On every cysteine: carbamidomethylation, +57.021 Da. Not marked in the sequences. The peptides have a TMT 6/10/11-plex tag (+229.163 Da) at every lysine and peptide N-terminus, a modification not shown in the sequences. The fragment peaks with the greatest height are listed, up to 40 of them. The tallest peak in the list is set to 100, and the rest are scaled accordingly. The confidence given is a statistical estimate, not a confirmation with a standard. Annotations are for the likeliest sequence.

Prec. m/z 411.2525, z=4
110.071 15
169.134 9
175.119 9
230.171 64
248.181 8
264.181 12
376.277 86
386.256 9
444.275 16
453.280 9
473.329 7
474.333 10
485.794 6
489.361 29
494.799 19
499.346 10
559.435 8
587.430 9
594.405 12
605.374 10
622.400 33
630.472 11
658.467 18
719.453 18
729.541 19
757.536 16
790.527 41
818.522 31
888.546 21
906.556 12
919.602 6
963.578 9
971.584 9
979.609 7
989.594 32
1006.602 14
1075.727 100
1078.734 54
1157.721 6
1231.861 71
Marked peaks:
110.07 imm H
230.17 intact tag
376.28 y1
444.28 b6-H2O++
453.28 b6++
489.36 y2
494.80 b7-H2O++
594.41 a3
605.37 b3-NH3
622.40 b3
719.45 b4
790.53 a5
818.52 b5
1006.60 b7
Likeliest peptide: RVHPVSTM(ox)IK
Chance of being right: 99%
Formula: C67[13C]8H130N18[15N]2O18S
Calculated mass: 1640.9802 Da
Explained intensity: 45%
Bond coverage: 7 of 9
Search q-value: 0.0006
Measured neutral mass: 1640.981 Da
Order not shown by the fragments: R1-H3

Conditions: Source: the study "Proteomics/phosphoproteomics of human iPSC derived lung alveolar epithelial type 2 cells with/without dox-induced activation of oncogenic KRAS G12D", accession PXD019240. The specimen is from Homo sapiens. Recorded for this sample: strain: iPSC line with NKX2-1 GFP and SFTPC tdTomato reporters; material: iPSC-derived alveolar epithelial type 2 cells; genotype: doxycycline-inducible KRAS G12D in AAVS1; extract: whole proteome; tmt mix: doxycycline vs vehicle. The proteins underwent trypsin digestion. Instrument used: Q Exactive HF-X. Processing: isotope clusters collapsed and converted to charge 1; other peaks left as measured.